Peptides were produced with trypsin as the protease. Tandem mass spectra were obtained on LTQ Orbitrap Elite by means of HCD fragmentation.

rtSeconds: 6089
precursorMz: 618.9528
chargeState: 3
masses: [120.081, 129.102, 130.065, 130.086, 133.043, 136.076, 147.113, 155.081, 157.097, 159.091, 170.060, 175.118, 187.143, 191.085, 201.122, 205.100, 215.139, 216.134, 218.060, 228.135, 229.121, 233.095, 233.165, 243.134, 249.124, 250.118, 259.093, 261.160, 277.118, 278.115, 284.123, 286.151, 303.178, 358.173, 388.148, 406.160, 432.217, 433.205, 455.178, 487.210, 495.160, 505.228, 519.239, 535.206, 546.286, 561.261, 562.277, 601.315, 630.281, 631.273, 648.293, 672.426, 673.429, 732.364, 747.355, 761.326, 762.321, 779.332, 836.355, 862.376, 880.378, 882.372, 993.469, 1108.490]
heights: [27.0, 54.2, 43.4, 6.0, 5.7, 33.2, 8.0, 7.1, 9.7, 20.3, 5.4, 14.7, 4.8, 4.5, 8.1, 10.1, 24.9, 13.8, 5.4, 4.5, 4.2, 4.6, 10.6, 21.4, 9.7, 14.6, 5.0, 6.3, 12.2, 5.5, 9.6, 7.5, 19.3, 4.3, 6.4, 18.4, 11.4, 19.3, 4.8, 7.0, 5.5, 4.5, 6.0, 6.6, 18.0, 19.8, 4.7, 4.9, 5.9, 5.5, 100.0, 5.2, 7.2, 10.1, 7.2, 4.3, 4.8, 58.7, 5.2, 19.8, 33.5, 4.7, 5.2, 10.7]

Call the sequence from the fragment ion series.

For precursor m/z 618.9528 and charge 3+: neutral mass 1853.837 Da.

For the y series, read from the C-terminus and start from water plus a proton (19.018):
y1 175.118: +156.100 = R
y2 303.178: +128.060 = Q
y3 432.217: +129.039 = E
y4 561.261: +129.044 = E
y6 779.332: +218.071 = a gap consistent with A + M(+15.99), or M + S
y7 880.378: +101.046 = T
y8 993.469: +113.091 = L/I
y9 1108.490: +115.021 = D
What remains between the final y ion and the whole peptide (MH+)? 746.35 = an open gap

Starting from a proton (1.007), the b series reads from the N-terminus:
b2 243.134: +242.127 = a gap consistent with E + L/I, or K + N
b4 519.239: +276.105 = a gap consistent with E + F
b5 648.293: +129.054 = E
b6 747.355: +99.062 = V
b7 862.376: +115.021 = D

What the steps support is [gap 242.127][gap 276.105]EVDLT[gap 218.071]EEQR; they leave the rest open. L stands for leucine or isoleucine, which have the same mass.

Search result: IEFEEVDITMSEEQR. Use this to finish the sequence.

242.127 Da is IE, whose residues add up to 242.127.
276.105 Da is FE, whose residues add up to 276.111.
218.071 Da is MS, whose residues add up to 218.073.
Total: 1853.835 Da calculated, 1853.837 Da from the precursor.

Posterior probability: 0.99
Annotation:
  175.118 y(1)
  303.178 y(2)
  432.217 y(3)
  561.261 y(4)
  779.332 y(6)
  880.378 y(7)
  993.469 y(8)
  1108.490 y(9)
  243.134 b(2)
  519.239 b(4)
  648.293 b(5)
  747.355 b(6)
  862.376 b(7)
  286.151 y(2)-NH3
  631.273 y(5)-NH3
  761.326 y(6)-H2O
  630.281 b(5)-H2O
  215.139 a(2)
  205.100 int. TM-CO
  233.095 int. TM
  249.124 int. EF-CO
  259.093 int. EE
  277.118 int. EF
  388.148 int. EFE-H2O
  406.160 int. EFE
  505.228 int. FEEV
  535.206 int. EFEE
  120.081 Imm-F